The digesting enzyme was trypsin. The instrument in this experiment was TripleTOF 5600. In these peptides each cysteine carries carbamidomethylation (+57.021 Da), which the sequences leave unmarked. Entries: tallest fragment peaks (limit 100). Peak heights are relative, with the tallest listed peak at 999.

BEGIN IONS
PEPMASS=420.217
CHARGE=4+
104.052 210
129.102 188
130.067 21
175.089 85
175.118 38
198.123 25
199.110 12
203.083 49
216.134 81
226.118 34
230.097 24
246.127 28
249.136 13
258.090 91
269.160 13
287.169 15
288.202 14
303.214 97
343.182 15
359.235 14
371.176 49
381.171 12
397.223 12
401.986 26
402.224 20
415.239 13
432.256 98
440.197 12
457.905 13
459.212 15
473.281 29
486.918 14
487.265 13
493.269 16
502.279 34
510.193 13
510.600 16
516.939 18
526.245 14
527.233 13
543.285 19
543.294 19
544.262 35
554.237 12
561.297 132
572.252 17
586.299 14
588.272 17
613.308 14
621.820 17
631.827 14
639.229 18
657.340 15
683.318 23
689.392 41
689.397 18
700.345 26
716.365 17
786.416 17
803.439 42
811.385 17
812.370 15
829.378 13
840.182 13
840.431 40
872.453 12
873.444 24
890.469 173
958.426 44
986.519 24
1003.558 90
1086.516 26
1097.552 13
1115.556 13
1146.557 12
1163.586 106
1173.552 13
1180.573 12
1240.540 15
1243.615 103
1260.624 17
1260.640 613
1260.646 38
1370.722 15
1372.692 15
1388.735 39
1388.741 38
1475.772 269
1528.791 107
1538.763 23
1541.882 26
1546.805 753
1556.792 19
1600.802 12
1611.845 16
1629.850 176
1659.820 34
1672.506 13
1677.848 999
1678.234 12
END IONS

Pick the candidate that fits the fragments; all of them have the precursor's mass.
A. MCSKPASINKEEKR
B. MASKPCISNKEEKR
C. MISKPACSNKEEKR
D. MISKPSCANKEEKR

B = MASKPCISNKEEKR.

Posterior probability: 0.99
Marked peaks:
| m/z | ion |
|---|---|
| 175.12 | y(1) +R |
| 303.21 | y(2) +K |
| 432.26 | y(3) +E |
| 561.30 | y(4) +E |
| 689.39 | y(5) +K |
| 803.44 | y(6) +N |
| 402.22 | y(6)(2+) |
| 890.47 | y(7) +S |
| 1003.56 | y(8) +I |
| 502.28 | y(8)(2+) |
| 1163.59 | y(9) +C |
| 1260.64 | y(10) +P |
| 1388.74 | y(11) +K |
| 1475.77 | y(12) +S |
| 1546.81 | y(13) +A |
| 203.08 | b(2) +MA |
| 459.21 | b(12)(3+) |
| 543.29 | y(4)-H2O |
| 544.26 | y(4)-NH3 |
| 786.42 | y(6)-NH3 |
| 872.45 | y(7)-H2O |
| 873.44 | y(7)-NH3 |
| 986.52 | y(8)-NH3 |
| 493.27 | y(8)-H2O(2+) |
| 1146.56 | y(9)-NH3 |
| 1243.62 | y(10)-NH3 |
| 621.82 | y(10)-H2O(2+) |
| 1370.72 | y(11)-H2O |
| 1528.79 | y(13)-H2O |
| 175.09 | a(2) |
| 1677.85 | prec |
| 198.12 | int SK-H2O |
| 216.13 | int SK |
| 230.10 | int PC-CO |
| 258.09 | int PC |
| 269.16 | int ASK-H2O |
| 287.17 | int ASK |
| 371.18 | int PCI |
| 572.25 | int PCISN |
| 700.35 | int PCISNK |
| 104.05 | immonium M |